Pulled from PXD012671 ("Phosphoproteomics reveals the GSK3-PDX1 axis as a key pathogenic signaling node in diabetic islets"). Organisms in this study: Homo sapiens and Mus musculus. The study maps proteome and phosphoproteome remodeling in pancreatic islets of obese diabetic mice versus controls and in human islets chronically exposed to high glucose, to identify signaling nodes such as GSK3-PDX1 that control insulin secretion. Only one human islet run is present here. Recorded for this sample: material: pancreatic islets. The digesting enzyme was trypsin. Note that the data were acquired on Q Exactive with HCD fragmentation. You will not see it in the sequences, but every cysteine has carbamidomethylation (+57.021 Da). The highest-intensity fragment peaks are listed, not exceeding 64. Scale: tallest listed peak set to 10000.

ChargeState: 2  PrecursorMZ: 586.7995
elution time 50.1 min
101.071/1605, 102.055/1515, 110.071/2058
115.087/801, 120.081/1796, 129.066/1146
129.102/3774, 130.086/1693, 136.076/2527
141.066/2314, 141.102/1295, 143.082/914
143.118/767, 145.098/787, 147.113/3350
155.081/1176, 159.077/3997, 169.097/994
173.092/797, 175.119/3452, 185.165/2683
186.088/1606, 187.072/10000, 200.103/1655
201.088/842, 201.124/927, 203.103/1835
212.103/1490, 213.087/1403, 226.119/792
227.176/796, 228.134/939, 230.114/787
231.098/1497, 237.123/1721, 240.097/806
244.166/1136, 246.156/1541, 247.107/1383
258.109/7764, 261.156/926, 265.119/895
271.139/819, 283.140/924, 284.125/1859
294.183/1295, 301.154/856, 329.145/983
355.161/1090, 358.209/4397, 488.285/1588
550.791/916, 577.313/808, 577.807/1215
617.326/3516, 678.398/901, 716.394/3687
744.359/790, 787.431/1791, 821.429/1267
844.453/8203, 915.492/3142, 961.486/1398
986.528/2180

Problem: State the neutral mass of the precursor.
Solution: 1171.584 Da, where the mass equals 2 times (m/z − 1.00728).

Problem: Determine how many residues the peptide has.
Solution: 12 residues long.

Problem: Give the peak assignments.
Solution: y1 +R at 175.119, y2 +A at 246.156, y4 +EL at 488.285, y5 +Q[+0.9840] at 617.326, y6 +V at 716.394, y7 +A at 787.431, y8 +G at 844.453, y9 +A at 915.492, y10 +A at 986.528, b2 +GE at 187.072, b3 +A at 258.109, b4 +A at 329.145, b3-H2O at 240.097, a2 at 159.077, a3 at 230.114, int(AG-CO) at 101.071, int(AA-CO) at 115.087, int(AG) at 129.066, int(AA) at 143.082, int(EA-CO) at 173.092, int(AAG) at 200.103, int(EA) at 201.088, int(GAV) at 228.134, int(AAGA) at 271.139, imm. E at 102.055

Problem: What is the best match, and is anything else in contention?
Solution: GEAAGAVQ[+0.9840]ELAR
Confidence in the match: 99%
Lower-ranked matches: none close